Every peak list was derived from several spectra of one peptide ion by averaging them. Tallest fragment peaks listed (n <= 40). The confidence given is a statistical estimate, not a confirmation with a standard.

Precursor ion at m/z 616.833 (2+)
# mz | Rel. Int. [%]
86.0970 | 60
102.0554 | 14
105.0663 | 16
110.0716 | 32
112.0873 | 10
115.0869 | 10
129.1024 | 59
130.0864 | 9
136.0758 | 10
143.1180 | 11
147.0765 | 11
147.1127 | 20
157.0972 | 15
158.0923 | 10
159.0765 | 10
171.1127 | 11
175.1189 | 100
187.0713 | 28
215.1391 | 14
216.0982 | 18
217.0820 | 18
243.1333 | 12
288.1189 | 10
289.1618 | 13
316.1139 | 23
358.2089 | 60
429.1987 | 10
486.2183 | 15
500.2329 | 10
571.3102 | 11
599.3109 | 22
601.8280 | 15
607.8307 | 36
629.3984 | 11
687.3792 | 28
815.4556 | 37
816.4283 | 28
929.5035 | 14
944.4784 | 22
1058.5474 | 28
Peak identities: y1 = 175.1189, y5 = 629.3984, y7 = 815.4556, b8 = 816.4283, b9 = 929.5035, b10 = 1058.5474, y1-NH3 = 158.0923, a2 = 147.0765, precursor-H2O++ = 607.8307, imm L/I = 86.0970, imm E = 102.0554, imm R-NH3 = 112.0873
Putative peptide: SSSRGEVLLER
Confidence in the match: 0.99
Elemental formula: C50H89N17O19; Calculated monoisotopic mass: 1231.6521 Da; Explained intensity: 40%; Cleavages seen: 5 of 10; Protein: Amino-acid acetyltransferase (argA, P0A6C5); Protein positions: 374-384; Stretches of unproven order: S1-R4, G5-E6, V7-L8

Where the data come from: Origin (species): Escherichia coli. Ion dissociation was performed by HCD.